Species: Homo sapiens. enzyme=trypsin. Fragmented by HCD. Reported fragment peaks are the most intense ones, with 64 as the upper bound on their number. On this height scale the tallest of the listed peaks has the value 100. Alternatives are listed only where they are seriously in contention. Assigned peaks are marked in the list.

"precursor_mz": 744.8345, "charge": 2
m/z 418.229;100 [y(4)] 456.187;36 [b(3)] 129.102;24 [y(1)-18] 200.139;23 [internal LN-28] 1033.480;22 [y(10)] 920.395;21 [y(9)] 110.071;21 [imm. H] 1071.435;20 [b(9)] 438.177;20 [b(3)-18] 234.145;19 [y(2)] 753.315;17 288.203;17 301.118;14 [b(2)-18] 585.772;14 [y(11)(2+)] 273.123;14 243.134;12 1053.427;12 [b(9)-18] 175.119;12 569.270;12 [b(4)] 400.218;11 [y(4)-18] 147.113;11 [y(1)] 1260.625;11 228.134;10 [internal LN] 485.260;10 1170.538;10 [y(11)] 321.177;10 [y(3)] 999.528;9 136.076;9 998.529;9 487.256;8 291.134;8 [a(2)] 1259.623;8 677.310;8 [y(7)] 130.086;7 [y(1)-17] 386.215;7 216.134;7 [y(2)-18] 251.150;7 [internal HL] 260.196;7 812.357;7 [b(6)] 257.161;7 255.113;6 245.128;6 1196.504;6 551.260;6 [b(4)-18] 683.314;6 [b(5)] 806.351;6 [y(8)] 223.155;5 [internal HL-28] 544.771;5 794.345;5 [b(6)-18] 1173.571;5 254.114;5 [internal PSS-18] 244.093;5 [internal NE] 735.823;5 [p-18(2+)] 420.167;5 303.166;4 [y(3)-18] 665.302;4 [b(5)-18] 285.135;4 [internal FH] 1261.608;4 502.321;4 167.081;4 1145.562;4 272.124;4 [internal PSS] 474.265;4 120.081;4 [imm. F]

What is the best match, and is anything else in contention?
(ac)-EFHLNESGDPSSK, almost certain

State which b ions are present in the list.
b3, b4, b5, b6 and b9.

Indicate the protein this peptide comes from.
Protein SET (SET, Q01105), residues 155 to 167; number of other genes with the same peptide: 1.

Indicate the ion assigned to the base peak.
The annotation at m/z 418.229 is y(4), which stands for the last 4 residues (PSSK), charge 1+.